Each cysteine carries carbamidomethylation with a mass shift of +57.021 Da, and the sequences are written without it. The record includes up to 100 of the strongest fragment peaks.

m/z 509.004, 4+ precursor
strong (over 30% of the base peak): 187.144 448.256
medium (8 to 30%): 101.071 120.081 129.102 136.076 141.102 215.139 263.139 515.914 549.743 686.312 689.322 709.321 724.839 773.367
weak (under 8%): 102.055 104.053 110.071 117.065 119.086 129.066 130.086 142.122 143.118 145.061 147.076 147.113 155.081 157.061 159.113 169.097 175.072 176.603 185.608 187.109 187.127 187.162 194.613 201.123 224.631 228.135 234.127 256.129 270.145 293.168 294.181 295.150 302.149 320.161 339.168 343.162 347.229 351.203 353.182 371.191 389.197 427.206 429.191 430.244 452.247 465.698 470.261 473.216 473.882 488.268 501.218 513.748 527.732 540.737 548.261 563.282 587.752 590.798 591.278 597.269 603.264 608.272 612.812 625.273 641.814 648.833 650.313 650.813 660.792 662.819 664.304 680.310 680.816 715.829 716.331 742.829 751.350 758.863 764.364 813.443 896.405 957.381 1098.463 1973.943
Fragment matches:
mz,ion
147.113,y1 +K
294.181,y2 +F
351.203,y3 +G
448.256,y4 +P
224.631,y4++
689.322,y13++
724.839,y14++ +A
773.367,y15++ +P
215.139,b2 +TI
488.268,b5 +SSV
129.102,y1-H2O
130.086,y1-NH3
430.244,y4-H2O
680.310,y13-H2O++
715.829,y14-H2O++
716.331,y14-NH3++
764.364,y15-H2O++
371.191,b4-H2O
470.261,b5-H2O
187.144,a2
101.071,AG-CO internal
117.065,GS-CO internal
129.066,AG internal
141.102,PA-CO internal
145.061,GS internal
147.076,SS-CO internal
155.081,PG internal
157.061,SS-H2O internal
159.113,SV-CO internal
169.097,PA internal
175.072,SS internal
187.109,SV internal
201.123,IS internal
302.149,PGF internal
120.081,immonium F
680.816,y13-H2O++ 13C
ID: TISSVPAGSSLTLAFDPGFK plus a calcium ion in place of two protons (+37.947 Da), site not determined
Probability: 0.40
Neutral mass: 2031.987 Da

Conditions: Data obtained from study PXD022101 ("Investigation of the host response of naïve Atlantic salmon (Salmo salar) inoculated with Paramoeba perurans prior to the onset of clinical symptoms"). Sample from Salmo salar. Recorded for this sample: material: blood serum. Protease for the digest: trypsin. Spectra from Q Exactive, fragmentation method HCD.